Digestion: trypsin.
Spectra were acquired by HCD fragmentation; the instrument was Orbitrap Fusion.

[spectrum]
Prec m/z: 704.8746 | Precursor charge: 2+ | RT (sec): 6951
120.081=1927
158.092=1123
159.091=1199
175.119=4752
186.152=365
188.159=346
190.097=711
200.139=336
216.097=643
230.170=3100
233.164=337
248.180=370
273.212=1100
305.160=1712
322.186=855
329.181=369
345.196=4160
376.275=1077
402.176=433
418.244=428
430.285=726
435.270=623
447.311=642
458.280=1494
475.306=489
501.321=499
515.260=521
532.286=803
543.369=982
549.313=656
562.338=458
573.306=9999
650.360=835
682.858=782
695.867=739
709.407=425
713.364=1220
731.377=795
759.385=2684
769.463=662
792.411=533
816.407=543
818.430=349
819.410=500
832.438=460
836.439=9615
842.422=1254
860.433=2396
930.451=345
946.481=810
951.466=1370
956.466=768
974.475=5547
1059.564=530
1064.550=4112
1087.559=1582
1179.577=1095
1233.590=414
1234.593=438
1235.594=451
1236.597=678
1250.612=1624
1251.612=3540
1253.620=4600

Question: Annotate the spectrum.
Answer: 175.119 is y1 +R, 322.186 is y2 +F, 435.270 is y3 +L, 549.313 is y4 +N, 650.360 is y5 +T, 836.439 is y6 +W, 951.466 is y7 +D, 1064.550 is y8 +L, 345.196 is b1 +[+229.1629]-D, 458.280 is b2 +L, 573.306 is b3 +D, 759.385 is b4 +W, 860.433 is b5 +T, 974.475 is b6 +N, 1087.559 is b7 +L, 158.092 is y1-NH3, 305.160 is y2-NH3, 418.244 is y3-NH3, 532.286 is y4-NH3, 818.430 is y6-H2O, 819.410 is y6-NH3, 842.422 is b5-H2O, 956.466 is b6-H2O, 430.285 is a2, 832.438 is a5, 946.481 is a6, 1059.564 is a7, 695.867 is precursor-H2O^2, 216.097 is internal-TN, 329.181 is internal-TNL, 402.176 is internal-WTN, 515.260 is internal-WTNL, 120.081 is Imm-F, 159.091 is Imm-W, 230.170 is cleaved tag

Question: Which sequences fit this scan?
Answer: [+229.1629]-DLDWTNLFR (confidence 99%)